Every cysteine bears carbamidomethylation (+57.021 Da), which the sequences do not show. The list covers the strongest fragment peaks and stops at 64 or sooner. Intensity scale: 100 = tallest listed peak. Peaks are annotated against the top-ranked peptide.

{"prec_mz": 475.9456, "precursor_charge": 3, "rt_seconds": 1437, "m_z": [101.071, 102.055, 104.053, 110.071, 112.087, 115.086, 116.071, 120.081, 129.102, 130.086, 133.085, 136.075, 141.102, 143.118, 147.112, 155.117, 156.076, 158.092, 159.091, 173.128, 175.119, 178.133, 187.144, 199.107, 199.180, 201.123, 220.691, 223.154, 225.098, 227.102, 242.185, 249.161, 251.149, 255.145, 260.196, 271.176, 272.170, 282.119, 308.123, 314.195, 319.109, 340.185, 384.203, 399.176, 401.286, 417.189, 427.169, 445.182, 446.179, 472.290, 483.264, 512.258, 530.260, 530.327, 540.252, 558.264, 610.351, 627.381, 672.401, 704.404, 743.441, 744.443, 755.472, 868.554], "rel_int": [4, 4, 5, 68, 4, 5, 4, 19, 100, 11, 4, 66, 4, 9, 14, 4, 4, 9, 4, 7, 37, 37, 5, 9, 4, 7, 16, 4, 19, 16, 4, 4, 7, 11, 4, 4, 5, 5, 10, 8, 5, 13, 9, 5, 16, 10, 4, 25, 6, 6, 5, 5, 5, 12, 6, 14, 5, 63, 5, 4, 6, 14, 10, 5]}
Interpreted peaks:
m/z 175.119: y1
m/z 401.286: y3
m/z 530.327: y4
m/z 627.381: y5
m/z 314.195: y5(2+)
m/z 755.472: y6
m/z 868.554: y7
m/z 225.098: b2
m/z 282.119: b3
m/z 445.182: b4
m/z 558.264: b5
m/z 158.092: y1-NH3
m/z 271.176: y2-NH3
m/z 610.351: y5-NH3
m/z 427.169: b4-H2O
m/z 540.252: b5-H2O
m/z 417.189: a4
m/z 199.107: int. PE-CO
m/z 227.102: int. PE
m/z 242.185: int. LK
m/z 308.123: int. SGY
m/z 340.185: int. PEL
m/z 102.055: immonium E
m/z 110.071: immonium H
m/z 112.087: immonium R-NH3
m/z 136.075: immonium Y
Top candidate: HSGYILKPELLR
Confidence: high
PTMs: none
Chemical formula: C66H108N18O17
Precursor error: +0.7 ppm
Backbone bonds with an ion: 9 of 11
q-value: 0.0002
Observed mass: 1424.815 Da
Residues whose order the peaks leave open: H1-S2

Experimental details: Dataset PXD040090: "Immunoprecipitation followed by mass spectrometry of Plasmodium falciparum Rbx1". The sample was prepared from Plasmodium falciparum 3D7. Digestion enzyme: trypsin. Instrument: Q Exactive HF; fragmentation: HCD.